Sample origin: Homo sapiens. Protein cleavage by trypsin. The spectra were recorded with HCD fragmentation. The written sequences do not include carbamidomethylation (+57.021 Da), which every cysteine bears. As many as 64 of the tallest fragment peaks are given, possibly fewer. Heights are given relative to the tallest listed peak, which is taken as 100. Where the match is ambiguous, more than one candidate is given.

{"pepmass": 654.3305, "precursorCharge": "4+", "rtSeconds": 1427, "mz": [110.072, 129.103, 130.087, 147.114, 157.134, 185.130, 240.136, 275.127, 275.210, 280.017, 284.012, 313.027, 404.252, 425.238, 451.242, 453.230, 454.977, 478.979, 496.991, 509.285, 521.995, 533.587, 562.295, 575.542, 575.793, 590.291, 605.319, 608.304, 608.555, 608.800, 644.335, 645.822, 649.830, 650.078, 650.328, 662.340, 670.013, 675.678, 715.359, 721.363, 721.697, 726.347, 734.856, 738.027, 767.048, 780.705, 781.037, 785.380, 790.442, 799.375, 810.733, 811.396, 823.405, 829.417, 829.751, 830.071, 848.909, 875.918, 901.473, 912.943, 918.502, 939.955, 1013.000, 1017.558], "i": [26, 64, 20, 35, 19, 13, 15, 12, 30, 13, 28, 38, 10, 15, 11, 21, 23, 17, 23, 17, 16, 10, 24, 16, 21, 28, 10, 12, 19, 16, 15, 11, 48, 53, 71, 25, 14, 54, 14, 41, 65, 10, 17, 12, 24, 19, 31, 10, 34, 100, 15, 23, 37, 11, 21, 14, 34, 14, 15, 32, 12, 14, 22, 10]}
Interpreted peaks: 147.114: y1 +K; 275.210: y2 +K; 404.252: y3 +E; 662.340: y5 +EE; 790.442: y6 +K; 918.502: y7 +Q; 1017.558: y8 +V; 509.285: y8²⁺; 1013.000: y18²⁺; 675.678: y18³⁺; 721.363: y19³⁺ +H; 767.048: y20³⁺ +H; 575.542: y20⁴⁺; 810.733: y21³⁺ +M; 608.304: y21⁴⁺; 185.130: b2 +AL; 453.230: b4 +MH; 590.291: b5 +H; 734.856: b14²⁺; 799.375: b15²⁺ +E; 848.909: b16²⁺ +V; 912.943: b17²⁺ +Q; 780.705: b21³⁺; 823.405: b22³⁺ +K; 129.103: y1-H2O; 130.087: y1-NH3; 644.335: y5-H2O; 901.473: y7-NH3; 451.242: y7-NH3²⁺; 726.347: b14-NH3²⁺; 157.134: a2; 425.238: a4; 562.295: a5; 649.830: precursor-H2O⁴⁺; 650.078: precursor-NH3⁴⁺; 275.127: HH internal; 110.072: imm(H); 575.793: y20⁴⁺ 13C; 608.555: y21⁴⁺ 13C; 608.800: y21⁴⁺ 13C2; 650.328: precursor-NH3⁴⁺ 13C; 721.697: y19³⁺ 13C; 781.037: b21³⁺ 13C
Proposed peptide: ALMHHPDRHSGASAEVQKEEEKK (prob. 0.99)
Calculated mass: 2613.2718 Da; Error: +8.1 ppm; Protein's organism: Homo sapiens